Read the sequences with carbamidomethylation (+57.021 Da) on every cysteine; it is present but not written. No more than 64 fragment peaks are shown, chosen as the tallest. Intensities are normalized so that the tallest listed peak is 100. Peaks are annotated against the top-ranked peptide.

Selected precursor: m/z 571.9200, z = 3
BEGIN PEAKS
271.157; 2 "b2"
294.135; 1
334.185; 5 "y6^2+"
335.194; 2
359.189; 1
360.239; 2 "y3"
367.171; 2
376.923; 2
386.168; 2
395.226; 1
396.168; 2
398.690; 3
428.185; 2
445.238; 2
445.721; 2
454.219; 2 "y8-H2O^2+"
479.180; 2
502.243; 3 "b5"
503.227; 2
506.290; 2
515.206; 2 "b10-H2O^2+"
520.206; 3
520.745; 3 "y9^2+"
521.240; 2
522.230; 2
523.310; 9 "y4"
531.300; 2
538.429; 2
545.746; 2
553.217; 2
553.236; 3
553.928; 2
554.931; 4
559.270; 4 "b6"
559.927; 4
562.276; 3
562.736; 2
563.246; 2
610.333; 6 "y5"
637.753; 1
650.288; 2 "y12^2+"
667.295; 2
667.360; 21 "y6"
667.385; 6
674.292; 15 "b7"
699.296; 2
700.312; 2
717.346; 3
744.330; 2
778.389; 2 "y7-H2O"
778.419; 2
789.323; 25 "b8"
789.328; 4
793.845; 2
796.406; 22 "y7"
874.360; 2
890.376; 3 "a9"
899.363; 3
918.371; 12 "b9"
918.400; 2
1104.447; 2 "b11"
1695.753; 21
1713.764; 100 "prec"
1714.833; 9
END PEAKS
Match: NRSGSGDDEEGSYGRK
Confidence: 0.99
Molecular formula: C66H104N24O30
Monoisotopic mass: 1712.7350 Da
Share of listed intensity explained: 66%
Cleavages seen: 11 of 15
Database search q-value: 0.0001
Precursor neutral mass: 1712.738 Da
Order not fixed by the main ion series: N1-R2, S3-G4, G14-K16

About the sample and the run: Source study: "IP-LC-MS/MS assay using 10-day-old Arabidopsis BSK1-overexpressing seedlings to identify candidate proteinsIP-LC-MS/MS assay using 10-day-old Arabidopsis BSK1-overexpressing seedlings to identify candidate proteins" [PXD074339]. The analysed material came from Arabidopsis thaliana. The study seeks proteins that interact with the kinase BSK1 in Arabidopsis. Experimental condition: material: seedlings; time: 10 days; extract: anti-GFP immunoprecipitation. Enzymatic digestion was performed using trypsin. MS/MS on timsTOF Pro, fragmentation by CID.